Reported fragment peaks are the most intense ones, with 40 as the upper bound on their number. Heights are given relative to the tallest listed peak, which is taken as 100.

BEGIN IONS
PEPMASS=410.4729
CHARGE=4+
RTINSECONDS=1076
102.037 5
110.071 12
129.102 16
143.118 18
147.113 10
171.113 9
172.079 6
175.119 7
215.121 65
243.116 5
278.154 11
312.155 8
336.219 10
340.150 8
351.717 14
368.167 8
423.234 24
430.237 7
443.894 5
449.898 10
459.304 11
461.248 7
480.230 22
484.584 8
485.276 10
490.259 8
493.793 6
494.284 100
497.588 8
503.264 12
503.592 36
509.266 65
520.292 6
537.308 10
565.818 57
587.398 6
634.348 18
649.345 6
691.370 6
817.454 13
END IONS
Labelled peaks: y1 +R (175.12); y5^2 (336.22); y8^2 +LSD (493.79); y9^2 +S (537.31); y10^2 +G (565.82); y11^2 +H (634.35); y11^3 (423.23); y12^2 +N (691.37); y12^3 (461.25); y13^3 +S (490.26); y14^3 +G (509.27); b2 +IG (171.11); y8-NH3^2 (485.28); a2 (143.12); immonium H (110.07)
Proposed peptide: IGSNHGSLSDRILNR
Match probability: 99%
Precursor error: +1.7 ppm; Explained intensity: 39%; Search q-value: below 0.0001; Protein: 4-hydroxy-3-methylbut-2-en-1-yl diphosphate synthase (flavodoxin) (ispG, B2UKT9); Protein positions: 164-178; Order not shown by the fragments: L8-D10, R11-N14

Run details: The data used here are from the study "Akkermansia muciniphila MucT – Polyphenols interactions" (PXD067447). Sample: Akkermansia muciniphila ATCC BAA-835. The sample: strain: MucT (ATCC BAA-835); material: cells; medium: basal medium; treatment: vehicle control; time: 21 h. Digestion: trypsin. The instrument was Orbitrap Exploris 480, and the fragmentation method was HCD.